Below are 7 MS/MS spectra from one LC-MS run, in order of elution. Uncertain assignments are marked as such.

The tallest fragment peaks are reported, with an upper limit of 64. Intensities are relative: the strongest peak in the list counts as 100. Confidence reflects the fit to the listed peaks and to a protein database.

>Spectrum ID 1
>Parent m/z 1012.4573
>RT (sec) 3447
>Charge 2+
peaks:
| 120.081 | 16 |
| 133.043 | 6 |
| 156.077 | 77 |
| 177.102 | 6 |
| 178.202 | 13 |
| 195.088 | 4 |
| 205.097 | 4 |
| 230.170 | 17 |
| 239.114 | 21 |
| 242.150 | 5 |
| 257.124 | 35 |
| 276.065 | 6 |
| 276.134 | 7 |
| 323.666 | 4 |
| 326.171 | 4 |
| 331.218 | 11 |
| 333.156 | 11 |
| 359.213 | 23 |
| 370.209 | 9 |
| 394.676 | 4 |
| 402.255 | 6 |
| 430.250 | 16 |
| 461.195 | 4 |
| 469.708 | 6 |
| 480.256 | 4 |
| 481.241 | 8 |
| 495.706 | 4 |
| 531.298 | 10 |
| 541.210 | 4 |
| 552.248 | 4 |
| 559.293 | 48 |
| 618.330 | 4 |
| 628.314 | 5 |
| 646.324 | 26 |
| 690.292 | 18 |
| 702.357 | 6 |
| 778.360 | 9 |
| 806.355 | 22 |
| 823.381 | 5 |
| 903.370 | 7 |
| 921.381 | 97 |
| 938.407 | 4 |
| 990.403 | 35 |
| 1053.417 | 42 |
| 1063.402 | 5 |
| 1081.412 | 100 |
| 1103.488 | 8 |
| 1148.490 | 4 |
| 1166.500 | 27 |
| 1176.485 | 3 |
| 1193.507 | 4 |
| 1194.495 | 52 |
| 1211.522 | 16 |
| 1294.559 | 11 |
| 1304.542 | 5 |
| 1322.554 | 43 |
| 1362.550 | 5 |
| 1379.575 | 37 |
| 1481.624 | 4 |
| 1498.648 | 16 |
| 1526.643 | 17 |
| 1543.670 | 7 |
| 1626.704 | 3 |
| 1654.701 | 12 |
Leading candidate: (tmt)-EAESC(cam)DC(cam)LQGFQLTH
Assignment confidence: confident, 99%
Mods: a TMT 6/10/11-plex tag on the N-terminus, carbamidomethylation on C5 and carbamidomethylation on C7
Error: +1.1 ppm
Cleavages seen: 14 of 14
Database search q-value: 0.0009
Specificity: one end was not made by the enzyme
Peak identities: 120.081 = immonium F, 133.043 = immonium C(cam), 156.077 = y1, 177.102 = int(GF-28), 205.097 = int(GF), 230.170 = tag ion, 239.114 = y2-18, 242.150 = int(LQ), 257.124 = y2, 276.065 = int(C(cam)D), 276.134 = int(FQ), 331.218 = a1, 333.156 = int(QGF), 359.213 = b1, 370.209 = y3, 402.255 = a2, 430.250 = b2, 480.256 = y4-18, 481.241 = y4-17, 531.298 = a3, 559.293 = b3, 618.330 = a4, 628.314 = b4-18, 646.324 = b4, 702.357 = y6, 778.360 = a5, 806.355 = b5, 903.370 = b6-18, 921.381 = b6, 1053.417 = a7, 1063.402 = b7-18, 1081.412 = b7, 1166.500 = a8, 1176.485 = b8-18, 1194.495 = b8, 1294.559 = a9, 1304.542 = b9-18, 1322.554 = b9, 1362.550 = b10-17, 1379.575 = b10, 1498.648 = a11, 1526.643 = b11, 1626.704 = a12, 1654.701 = b12

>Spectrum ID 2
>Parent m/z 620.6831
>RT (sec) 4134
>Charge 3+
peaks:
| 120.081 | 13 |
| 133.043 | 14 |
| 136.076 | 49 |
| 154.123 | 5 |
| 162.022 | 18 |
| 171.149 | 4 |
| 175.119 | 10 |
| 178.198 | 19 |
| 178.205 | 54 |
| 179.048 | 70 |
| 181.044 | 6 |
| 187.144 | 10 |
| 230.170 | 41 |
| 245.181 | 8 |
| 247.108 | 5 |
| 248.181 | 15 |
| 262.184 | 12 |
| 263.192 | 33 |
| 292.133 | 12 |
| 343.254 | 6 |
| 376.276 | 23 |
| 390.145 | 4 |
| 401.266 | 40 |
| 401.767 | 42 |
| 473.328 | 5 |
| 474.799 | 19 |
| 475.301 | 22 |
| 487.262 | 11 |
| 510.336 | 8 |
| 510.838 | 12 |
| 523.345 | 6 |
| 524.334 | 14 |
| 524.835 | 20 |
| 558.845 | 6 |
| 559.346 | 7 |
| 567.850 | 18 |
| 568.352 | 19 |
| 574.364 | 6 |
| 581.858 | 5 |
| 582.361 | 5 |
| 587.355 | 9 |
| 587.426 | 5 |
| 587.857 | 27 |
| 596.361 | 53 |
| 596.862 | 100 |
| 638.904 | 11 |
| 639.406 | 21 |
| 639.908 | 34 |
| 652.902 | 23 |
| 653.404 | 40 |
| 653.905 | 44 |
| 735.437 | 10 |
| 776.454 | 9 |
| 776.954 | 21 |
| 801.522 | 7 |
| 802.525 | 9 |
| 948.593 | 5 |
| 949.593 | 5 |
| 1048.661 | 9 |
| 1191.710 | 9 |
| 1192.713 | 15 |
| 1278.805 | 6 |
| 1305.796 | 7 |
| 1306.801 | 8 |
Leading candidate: (tmt)-K(tmt)VDFVSGLYTLC(cam)
Assignment confidence: confident, 99%
Mods: a TMT 6/10/11-plex tag on the N-terminus, a TMT 6/10/11-plex tag on K1 and carbamidomethylation on C12
Error: +0.3 ppm
Cleavages seen: 9 of 11
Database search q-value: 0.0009
Specificity: one end was not made by the enzyme
Peak identities: 120.081 = immonium F, 133.043 = immonium C(cam), 136.076 = immonium Y, 179.048 = y1, 230.170 = tag ion, 292.133 = y2, 401.266 = b3^2, 401.767 = b3^2 13C, 474.799 = b4^2, 475.301 = b4^2 13C, 524.334 = b5^2, 558.845 = b6-18^2, 559.346 = b6-18^2 13C, 567.850 = b6^2, 568.352 = b6^2 13C, 587.355 = b7-18^2, 587.426 = b1, 596.361 = b7^2, 652.902 = b8^2, 801.522 = b3, 948.593 = b4, 949.593 = b4 13C, 1191.710 = b7

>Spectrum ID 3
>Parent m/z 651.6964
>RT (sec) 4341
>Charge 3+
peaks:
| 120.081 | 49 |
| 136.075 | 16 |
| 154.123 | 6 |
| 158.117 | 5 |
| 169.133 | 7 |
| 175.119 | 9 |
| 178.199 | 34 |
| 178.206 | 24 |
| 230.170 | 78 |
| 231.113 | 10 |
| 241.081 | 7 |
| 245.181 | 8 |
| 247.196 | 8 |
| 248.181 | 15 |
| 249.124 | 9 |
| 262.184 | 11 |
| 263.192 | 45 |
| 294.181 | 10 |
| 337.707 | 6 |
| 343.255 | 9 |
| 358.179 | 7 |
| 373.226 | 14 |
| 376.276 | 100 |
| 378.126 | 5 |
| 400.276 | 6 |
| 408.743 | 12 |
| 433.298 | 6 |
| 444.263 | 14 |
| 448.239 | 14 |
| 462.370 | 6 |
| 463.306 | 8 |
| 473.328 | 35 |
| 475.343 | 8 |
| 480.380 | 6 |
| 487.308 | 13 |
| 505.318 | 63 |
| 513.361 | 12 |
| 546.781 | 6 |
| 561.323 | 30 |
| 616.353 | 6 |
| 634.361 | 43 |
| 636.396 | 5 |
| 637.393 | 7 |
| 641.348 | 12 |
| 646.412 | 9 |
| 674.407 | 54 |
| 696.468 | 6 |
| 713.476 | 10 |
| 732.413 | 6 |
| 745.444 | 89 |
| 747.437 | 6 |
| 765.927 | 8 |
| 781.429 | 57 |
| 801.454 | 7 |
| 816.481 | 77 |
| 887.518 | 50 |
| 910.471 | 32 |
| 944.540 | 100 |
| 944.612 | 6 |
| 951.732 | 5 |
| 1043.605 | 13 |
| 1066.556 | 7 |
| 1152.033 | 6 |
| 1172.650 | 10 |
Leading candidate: (tmt)-W(diox)LLAAAGVEFEEK(tmt)
Assignment confidence: probable, 90%
Mods: a TMT 6/10/11-plex tag on the N-terminus, dioxidation on W1 and a TMT 6/10/11-plex tag on K13
Error: +0.7 ppm
Cleavages seen: 12 of 12
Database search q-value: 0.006
Peak identities: 120.081 = immonium F, 230.170 = tag ion, 376.276 = y1, 448.239 = b1, 487.308 = y2-18, 505.318 = y2, 561.323 = b2, 616.353 = y3-18, 634.361 = y3, 646.412 = a3, 674.407 = b3, 745.444 = b4, 781.429 = y4, 816.481 = b5, 887.518 = b6, 910.471 = y5, 944.540 = b7, 1043.605 = b8, 1066.556 = y7, 1172.650 = b9

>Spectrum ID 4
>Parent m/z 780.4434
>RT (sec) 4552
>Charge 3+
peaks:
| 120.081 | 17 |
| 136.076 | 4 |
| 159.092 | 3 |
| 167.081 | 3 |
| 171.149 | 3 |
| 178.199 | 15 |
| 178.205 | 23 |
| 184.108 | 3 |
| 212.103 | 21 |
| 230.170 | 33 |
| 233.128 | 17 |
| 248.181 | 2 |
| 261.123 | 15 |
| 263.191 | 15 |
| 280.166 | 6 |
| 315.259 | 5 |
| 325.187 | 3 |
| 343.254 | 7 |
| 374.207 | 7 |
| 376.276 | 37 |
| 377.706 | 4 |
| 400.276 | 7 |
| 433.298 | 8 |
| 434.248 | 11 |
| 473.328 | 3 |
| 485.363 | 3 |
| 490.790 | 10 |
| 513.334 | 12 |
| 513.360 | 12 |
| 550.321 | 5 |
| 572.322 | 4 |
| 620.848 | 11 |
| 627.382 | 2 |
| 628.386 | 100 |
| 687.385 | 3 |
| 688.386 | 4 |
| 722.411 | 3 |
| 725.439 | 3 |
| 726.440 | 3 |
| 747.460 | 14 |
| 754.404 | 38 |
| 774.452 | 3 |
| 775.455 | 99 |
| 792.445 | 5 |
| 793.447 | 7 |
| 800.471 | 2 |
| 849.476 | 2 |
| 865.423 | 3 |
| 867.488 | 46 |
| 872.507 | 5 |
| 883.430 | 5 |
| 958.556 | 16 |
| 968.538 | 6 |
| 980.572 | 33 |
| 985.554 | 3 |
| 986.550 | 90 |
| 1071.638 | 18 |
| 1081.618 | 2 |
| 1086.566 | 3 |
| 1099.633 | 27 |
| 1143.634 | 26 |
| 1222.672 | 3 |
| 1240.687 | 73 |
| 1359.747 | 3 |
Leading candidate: (tmt)-LGLDFPNLPYLID(-h2o)GSHK(tmt)
Assignment confidence: likely, 80%
Close rivals: (tmt)-LGLDFPNLPYLIDGS(-h2o)HK(tmt) (unlikely, 10%)
Localization is not certain.
Peak identities (top candidate): 120.081 = immonium F, 136.076 = immonium Y, 184.108 = int(PN-28), 212.103 = int(PN), 230.170 = tag ion, 233.128 = int(PY-28), 261.123 = int(PY), 315.259 = a1, 325.187 = int(PNL), 343.254 = b1, 374.207 = int(LPY), 376.276 = y1, 377.706 = y5^2, 400.276 = b2, 434.248 = y6^2, 485.363 = a3, 490.790 = y7^2, 513.334 = y2, 513.360 = b3, 572.322 = y8^2, 620.848 = y9^2, 628.386 = b4, 747.460 = a5, 754.404 = y5, 775.455 = b5, 849.476 = y6-18, 867.488 = y6, 872.507 = b6, 958.556 = a7, 968.538 = b7-18, 980.572 = y7, 986.550 = b7, 1071.638 = a8, 1081.618 = b8-18, 1099.633 = b8, 1143.634 = y8, 1222.672 = y9-18, 1240.687 = y9, 1359.747 = b10

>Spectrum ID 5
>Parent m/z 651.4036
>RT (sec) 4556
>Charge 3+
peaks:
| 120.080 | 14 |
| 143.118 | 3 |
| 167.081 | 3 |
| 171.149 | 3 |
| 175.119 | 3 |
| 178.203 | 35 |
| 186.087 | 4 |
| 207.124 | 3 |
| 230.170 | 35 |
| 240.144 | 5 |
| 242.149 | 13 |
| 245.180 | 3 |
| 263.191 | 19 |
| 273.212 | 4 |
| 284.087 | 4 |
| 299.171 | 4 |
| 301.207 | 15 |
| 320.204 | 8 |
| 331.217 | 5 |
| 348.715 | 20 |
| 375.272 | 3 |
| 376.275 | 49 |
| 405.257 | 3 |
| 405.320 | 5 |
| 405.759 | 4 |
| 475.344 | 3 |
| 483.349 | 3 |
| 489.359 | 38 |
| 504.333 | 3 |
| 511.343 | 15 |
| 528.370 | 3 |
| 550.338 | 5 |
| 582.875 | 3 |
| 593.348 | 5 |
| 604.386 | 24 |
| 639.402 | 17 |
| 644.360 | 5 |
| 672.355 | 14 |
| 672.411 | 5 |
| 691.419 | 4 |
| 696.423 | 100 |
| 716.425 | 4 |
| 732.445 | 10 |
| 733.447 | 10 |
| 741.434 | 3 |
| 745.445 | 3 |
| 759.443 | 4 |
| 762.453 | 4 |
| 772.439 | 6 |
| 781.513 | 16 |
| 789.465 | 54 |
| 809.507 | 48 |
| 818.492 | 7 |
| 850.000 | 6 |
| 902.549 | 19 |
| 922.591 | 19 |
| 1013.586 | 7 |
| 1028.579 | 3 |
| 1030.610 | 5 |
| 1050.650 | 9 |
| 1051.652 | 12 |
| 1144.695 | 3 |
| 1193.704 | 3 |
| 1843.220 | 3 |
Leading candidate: (tmt)-APLQGILQLGQDLK(tmt)
Assignment confidence: confident, 99%
Mods: a TMT 6/10/11-plex tag on the N-terminus and a TMT 6/10/11-plex tag on K14
Error: +0.9 ppm
Cleavages seen: 12 of 13
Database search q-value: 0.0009
Peak identities: 186.087 = int(QG), 230.170 = tag ion, 242.149 = int(LQ), 245.180 = y2^2, 273.212 = a1, 299.171 = int(LQG), 301.207 = b1, 376.275 = y1, 483.349 = a3, 489.359 = y2, 511.343 = b3, 604.386 = y3, 639.402 = b4, 696.423 = b5, 732.445 = y4, 772.439 = y5-17, 781.513 = a6, 789.465 = y5, 809.507 = b6, 902.549 = y6, 922.591 = b7, 1013.586 = y7-17, 1030.610 = y7, 1050.650 = b8

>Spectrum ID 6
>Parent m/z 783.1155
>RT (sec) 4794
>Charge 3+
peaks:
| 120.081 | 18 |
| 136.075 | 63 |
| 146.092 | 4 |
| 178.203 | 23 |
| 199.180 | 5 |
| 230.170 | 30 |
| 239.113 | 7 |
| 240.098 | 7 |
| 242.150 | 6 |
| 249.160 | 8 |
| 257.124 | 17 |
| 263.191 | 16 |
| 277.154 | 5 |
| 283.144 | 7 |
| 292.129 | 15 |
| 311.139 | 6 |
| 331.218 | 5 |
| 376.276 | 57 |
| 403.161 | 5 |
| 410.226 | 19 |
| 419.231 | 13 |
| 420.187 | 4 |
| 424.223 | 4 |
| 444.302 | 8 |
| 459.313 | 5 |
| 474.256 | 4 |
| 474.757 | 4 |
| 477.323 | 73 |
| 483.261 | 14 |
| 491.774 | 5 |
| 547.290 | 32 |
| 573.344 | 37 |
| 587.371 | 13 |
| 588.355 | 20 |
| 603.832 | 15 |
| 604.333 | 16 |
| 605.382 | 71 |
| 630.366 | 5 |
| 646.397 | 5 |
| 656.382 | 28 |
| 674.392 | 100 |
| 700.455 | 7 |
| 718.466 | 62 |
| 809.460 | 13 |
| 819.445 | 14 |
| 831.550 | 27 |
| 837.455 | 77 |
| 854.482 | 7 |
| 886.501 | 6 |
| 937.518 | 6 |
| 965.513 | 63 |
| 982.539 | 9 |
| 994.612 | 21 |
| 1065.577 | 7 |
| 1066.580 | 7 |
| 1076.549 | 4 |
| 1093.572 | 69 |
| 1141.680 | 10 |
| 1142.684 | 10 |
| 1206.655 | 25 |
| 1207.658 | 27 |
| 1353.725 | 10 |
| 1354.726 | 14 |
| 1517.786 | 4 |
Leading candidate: (tmt)-TLETYQQLFYLLQTK(tmt)
Assignment confidence: confident, 99%
Mods: a TMT 6/10/11-plex tag on the N-terminus and a TMT 6/10/11-plex tag on K15
Error: +0.3 ppm
Cleavages seen: 14 of 14
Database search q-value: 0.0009
Peak identities: 120.081 = immonium F, 136.075 = immonium Y, 230.170 = tag ion, 242.150 = int(QL), 249.160 = int(YL-28), 257.124 = int(QQ), 277.154 = int(YL), 283.144 = int(FY-28), 292.129 = int(YQ), 311.139 = int(FY), 331.218 = b1, 376.276 = y1, 420.187 = int(YQQ), 424.223 = int(LFY), 444.302 = b2, 459.313 = y2-18, 477.323 = y2, 573.344 = b3, 587.371 = y3-18, 588.355 = y3-17, 605.382 = y3, 646.397 = a4, 656.382 = b4-18, 674.392 = b4, 700.455 = y4-18, 718.466 = y4, 809.460 = a5, 819.445 = b5-18, 831.550 = y5, 837.455 = b5, 937.518 = a6, 965.513 = b6, 994.612 = y6, 1065.577 = a7, 1066.580 = a7 13C, 1076.549 = b7-17, 1093.572 = b7, 1141.680 = y7, 1142.684 = y7 13C, 1206.655 = b8, 1207.658 = b8 13C, 1353.725 = b9, 1354.726 = b9 13C

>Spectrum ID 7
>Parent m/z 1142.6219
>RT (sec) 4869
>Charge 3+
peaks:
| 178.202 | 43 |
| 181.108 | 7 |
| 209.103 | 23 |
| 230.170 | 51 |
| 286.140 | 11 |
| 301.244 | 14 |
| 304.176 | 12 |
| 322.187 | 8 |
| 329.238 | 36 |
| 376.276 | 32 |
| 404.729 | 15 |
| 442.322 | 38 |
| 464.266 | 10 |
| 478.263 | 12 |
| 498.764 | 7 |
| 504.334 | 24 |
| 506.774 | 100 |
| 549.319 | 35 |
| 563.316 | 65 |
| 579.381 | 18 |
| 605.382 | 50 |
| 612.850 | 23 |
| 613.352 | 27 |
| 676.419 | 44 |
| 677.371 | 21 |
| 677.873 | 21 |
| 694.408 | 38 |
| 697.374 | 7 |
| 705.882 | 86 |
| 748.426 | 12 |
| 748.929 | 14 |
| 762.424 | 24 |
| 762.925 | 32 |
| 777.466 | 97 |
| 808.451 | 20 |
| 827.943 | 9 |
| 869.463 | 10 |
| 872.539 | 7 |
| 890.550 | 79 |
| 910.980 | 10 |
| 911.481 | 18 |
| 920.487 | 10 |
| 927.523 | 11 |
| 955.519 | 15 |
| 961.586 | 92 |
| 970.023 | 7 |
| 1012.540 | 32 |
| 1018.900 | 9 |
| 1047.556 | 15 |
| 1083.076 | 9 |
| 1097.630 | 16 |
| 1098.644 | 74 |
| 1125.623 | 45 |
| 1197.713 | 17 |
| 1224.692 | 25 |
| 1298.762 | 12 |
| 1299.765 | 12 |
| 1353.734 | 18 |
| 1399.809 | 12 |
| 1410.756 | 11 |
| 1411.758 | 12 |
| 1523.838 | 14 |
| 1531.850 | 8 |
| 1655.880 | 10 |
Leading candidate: (tmt)-VIHDNFGIVEGLMTTVHAITATQK(tmt)TVDG
Assignment confidence: confident, 99%
Mods: a TMT 6/10/11-plex tag on the N-terminus and a TMT 6/10/11-plex tag on K24
Error: +0.2 ppm
Cleavages seen: 13 of 27
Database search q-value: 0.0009
Specificity: one end was not made by the enzyme
Peak identities: 181.108 = int(HA-28), 209.103 = int(HA), 230.170 = tag ion, 286.140 = int(VEG), 301.244 = a1, 322.187 = int(HAI), 329.238 = b1, 404.729 = b5^2, 442.322 = b2, 478.263 = b6^2, 506.774 = b7^2, 563.316 = b8^2, 579.381 = b3, 612.850 = b9^2, 613.352 = b9^2 13C, 677.371 = b10^2, 677.873 = b10^2 13C, 694.408 = b4, 697.374 = b11-17^2, 705.882 = b11^2, 762.424 = b12^2, 762.925 = b12^2 13C, 808.451 = b5, 827.943 = b13^2, 869.463 = b14-18^2, 927.523 = a6, 955.519 = b6, 1012.540 = b7, 1097.630 = a8, 1125.623 = b8, 1224.692 = b9, 1353.734 = b10, 1410.756 = b11, 1411.758 = b11 13C, 1523.838 = b12

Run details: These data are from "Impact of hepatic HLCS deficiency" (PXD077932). The sample is from Mus musculus. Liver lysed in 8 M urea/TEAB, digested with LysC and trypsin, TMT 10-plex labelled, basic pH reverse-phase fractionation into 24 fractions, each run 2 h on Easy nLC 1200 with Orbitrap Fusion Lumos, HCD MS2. Experimental condition: run type: fraction series; material: liver; genotype: Hlcs floxed; time: 24 h fasted; tmt mix: eGFP-injected control and iCre-injected Hlcs liver knockout; fraction: 24. Digestion enzyme: trypsin. Instrument: Orbitrap Fusion Lumos; fragmentation: HCD.